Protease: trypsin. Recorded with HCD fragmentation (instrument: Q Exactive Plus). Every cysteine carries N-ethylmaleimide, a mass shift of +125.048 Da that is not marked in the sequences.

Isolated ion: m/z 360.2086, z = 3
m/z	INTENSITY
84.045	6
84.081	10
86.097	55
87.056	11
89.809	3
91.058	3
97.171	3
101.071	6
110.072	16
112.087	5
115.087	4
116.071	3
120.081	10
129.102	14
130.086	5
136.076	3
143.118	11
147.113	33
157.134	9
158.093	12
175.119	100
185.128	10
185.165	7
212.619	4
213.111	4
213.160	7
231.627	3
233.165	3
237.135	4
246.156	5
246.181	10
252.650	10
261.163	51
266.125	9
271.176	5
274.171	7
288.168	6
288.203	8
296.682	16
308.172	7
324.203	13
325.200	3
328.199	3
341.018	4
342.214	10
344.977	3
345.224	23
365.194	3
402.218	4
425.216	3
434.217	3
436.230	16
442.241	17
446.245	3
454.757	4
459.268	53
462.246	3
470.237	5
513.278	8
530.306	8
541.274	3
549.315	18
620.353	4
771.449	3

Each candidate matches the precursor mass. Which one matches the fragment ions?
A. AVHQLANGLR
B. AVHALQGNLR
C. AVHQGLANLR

Answer: A

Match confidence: high
Ion assignments: 175.119 [y1]; 288.203 [y2]; 345.224 [y3]; 459.268 [y4]; 530.306 [y5]; 771.449 [y7]; 454.757 [y8++]; 308.172 [b3]; 436.230 [b4]; 549.315 [b5]; 620.353 [b6]; 158.093 [y1-NH3]; 271.176 [y2-NH3]; 328.199 [y3-NH3]; 442.241 [y4-NH3]; 513.278 [y5-NH3]; 446.245 [y8-NH3++]; 143.118 [a2]; 157.134 [int(LA-CO)]; 185.128 [int(LA)]; 237.135 [int(VH)]; 266.125 [int(HQ)]; 365.194 [int(VHQ)]; 84.045 [Imm-Q-NH3]; 86.097 [Imm-L/I]; 87.056 [Imm-N]; 101.071 [Imm-Q]; 110.072 [Imm-H]; 112.087 [Imm-R-NH3]